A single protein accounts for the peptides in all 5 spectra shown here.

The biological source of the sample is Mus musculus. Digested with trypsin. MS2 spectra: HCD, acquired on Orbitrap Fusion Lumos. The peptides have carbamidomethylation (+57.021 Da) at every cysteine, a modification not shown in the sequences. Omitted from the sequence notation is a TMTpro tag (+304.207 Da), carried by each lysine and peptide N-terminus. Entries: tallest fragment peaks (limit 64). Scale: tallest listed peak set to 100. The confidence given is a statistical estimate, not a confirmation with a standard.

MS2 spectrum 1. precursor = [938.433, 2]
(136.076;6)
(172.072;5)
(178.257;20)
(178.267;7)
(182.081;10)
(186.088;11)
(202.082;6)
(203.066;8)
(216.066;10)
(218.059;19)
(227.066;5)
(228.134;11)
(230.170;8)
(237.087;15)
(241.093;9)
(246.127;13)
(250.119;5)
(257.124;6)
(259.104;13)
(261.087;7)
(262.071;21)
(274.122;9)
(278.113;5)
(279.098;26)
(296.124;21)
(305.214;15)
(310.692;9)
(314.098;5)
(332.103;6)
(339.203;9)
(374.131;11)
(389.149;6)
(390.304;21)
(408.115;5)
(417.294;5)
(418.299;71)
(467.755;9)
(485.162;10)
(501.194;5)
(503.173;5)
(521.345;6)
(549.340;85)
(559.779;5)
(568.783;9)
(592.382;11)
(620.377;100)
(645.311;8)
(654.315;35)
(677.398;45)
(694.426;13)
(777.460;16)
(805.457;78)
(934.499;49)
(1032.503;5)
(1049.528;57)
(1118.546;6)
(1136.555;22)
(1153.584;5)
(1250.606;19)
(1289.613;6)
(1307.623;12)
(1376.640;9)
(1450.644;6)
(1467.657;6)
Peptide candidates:
1) LMAGQEDSNGCINY: 99%
Peaks accounted for: y1 (182.08) | y2 (296.12) | b1 (418.30) | b2 (549.34) | b3 (620.38) | b4 (677.40) | b5 (805.46) | b6 (934.50) | b7 (1049.53) | b8 (1136.56) | b9 (1250.61) | b10 (1307.62) | b11 (1467.66) | y2-H2O (278.11) | y2-NH3 (279.10) | b7-NH3 (1032.50) | b8-H2O (1118.55) | b10-H2O (1289.61) | a1 (390.30) | a2 (521.35) | a3 (592.38) | a5 (777.46) | internal NG (172.07) | internal GQ (186.09) | internal SN (202.08) | internal DS (203.07) | internal GC (218.06) | internal IN (228.13) | internal SNG-H2O (241.09) | internal CI-CO (246.13) | internal AGQ (257.12) | internal SNG (259.10) | internal CI (274.12) | internal NGC (332.10) | internal DSNG (374.13) | Imm-Y (136.08) | whole tag (305.21)

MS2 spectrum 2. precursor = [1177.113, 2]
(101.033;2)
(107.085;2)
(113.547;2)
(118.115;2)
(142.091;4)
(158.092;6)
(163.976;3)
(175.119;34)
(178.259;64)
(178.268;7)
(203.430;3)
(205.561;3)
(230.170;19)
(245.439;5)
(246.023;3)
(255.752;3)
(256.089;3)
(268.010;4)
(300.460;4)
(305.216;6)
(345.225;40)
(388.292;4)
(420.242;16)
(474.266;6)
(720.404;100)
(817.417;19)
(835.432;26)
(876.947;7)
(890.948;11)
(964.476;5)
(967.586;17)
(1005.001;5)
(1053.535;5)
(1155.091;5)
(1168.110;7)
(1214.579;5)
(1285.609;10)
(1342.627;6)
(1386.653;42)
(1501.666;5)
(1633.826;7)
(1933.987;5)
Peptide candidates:
1) N[Deamidated]KDTGTYEDFVEGLR: 99%
Peaks accounted for: y1 (175.12) | y3 (345.23) | y4 (474.27) | y6 (720.40) | y7 (835.43) | y8 (964.48) | y11 (1285.61) | y12 (1386.65) | y14 (1933.99) | b1 (420.24) | b9 (1633.83) | b9²⁺ (817.42) | b10²⁺ (890.95) | b12²⁺ (1005.00) | y1-NH3 (158.09) | prec-H2O²⁺ (1168.11) | whole tag (305.22)

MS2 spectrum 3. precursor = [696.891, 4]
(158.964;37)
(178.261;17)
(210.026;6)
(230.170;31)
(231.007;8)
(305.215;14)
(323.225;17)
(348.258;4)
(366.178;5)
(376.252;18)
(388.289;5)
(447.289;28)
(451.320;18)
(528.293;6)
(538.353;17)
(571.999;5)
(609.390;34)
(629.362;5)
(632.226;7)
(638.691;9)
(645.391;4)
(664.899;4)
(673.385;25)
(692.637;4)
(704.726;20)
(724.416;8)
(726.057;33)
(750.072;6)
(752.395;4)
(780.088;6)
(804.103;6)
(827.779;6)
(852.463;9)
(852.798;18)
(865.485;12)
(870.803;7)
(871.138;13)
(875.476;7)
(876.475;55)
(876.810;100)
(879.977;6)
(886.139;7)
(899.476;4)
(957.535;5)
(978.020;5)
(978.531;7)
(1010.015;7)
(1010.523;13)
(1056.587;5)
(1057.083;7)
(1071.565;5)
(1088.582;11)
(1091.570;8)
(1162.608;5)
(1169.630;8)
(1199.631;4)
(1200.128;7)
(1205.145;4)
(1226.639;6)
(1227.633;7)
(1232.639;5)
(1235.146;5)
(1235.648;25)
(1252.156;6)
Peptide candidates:
1) AAPEPERPKEAEFDASK: 99%
Peaks accounted for: y1 (451.32) | y2 (538.35) | y3 (609.39) | y4 (724.42) | y7 (1071.57) | y10²⁺ (865.49) | y11³⁺ (629.36) | y13²⁺ (1056.59) | y13³⁺ (704.73) | y15²⁺ (1169.63) | y15³⁺ (780.09) | y16²⁺ (1205.15) | b1 (376.25) | b2 (447.29) | b4 (673.39) | b6 (899.48) | b7²⁺ (528.29) | b10³⁺ (572.00) | b12²⁺ (957.54) | b12³⁺ (638.69) | b14²⁺ (1088.58) | b14³⁺ (726.06) | a1 (348.26) | a4 (645.39) | prec-NH3⁴⁺ (692.64) | whole tag (305.22) | y13²⁺ iso1 (1057.08)

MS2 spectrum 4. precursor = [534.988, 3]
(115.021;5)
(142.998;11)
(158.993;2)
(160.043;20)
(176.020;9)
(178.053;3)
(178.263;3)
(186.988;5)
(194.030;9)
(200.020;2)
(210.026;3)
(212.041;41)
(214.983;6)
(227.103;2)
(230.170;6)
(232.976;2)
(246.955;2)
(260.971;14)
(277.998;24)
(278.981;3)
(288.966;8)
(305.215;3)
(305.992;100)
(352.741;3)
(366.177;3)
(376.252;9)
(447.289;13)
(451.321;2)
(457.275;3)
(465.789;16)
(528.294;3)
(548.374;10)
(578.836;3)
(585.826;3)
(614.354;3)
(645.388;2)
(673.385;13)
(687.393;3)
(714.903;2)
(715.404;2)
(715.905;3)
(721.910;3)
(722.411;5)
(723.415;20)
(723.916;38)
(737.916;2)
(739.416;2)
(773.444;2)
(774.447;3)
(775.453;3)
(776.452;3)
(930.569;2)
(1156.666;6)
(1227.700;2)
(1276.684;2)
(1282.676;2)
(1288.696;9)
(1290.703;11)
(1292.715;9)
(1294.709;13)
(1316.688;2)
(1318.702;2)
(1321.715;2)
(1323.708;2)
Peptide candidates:
1) AAPEPERPK: 99%
Peaks accounted for: y1 (451.32) | y2 (548.37) | y3²⁺ (352.74) | y5 (930.57) | y5²⁺ (465.79) | y7 (1156.67) | y7²⁺ (578.84) | y8 (1227.70) | y8²⁺ (614.35) | b1 (376.25) | b2 (447.29) | b4 (673.39) | b7²⁺ (528.29) | y5-NH3²⁺ (457.28) | a4 (645.39) | whole tag (305.22)

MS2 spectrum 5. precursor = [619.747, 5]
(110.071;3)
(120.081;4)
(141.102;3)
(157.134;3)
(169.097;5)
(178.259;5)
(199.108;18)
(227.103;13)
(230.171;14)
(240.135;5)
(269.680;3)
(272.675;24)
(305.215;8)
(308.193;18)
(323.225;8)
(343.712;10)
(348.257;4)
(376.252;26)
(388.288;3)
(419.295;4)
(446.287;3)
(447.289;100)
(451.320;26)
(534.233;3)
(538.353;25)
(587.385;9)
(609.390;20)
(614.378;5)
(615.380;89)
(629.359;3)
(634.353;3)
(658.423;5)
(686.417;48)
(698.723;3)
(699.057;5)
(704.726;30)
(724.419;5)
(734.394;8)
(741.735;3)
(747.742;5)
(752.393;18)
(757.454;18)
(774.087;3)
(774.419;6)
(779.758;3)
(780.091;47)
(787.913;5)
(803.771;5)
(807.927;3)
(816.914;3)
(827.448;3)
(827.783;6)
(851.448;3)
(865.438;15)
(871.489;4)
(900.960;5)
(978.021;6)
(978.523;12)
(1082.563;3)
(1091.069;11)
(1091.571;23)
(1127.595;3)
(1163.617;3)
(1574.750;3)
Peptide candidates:
1) AAPAAAPEPERPKEAEFDASK: 99%
Peaks accounted for: y1 (451.32) | y2 (538.35) | y2²⁺ (269.68) | y3 (609.39) | y4 (724.42) | y5 (871.49) | y11³⁺ (629.36) | y13³⁺ (704.73) | y14³⁺ (747.74) | y15³⁺ (780.09) | y16³⁺ (803.77) | y17³⁺ (827.45) | b1 (376.25) | b2 (447.29) | b4 (615.38) | b5 (686.42) | b6 (757.45) | a1 (348.26) | a2 (419.30) | a4 (587.39) | a5 (658.42) | internal AP-CO (141.10) | internal AP (169.10) | internal PE-CO (199.11) | internal PE (227.10) | internal APA (240.14) | Imm-F (120.08) | whole tag (305.22) | y17³⁺ iso1 (827.78)

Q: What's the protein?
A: Myosin light chain 3 (Myl3, P09542).

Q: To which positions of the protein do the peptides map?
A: AAPAAAPEPERPKEAEFDASK (30-50), AAPEPERPK (34-42), AAPEPERPKEAEFDASK (34-50), NKDTGTYEDFVEGLR (133-147), LMAGQEDSNGCINY (181-194).

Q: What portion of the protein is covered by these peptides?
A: Residue count: 50 covered of 204 total (25%).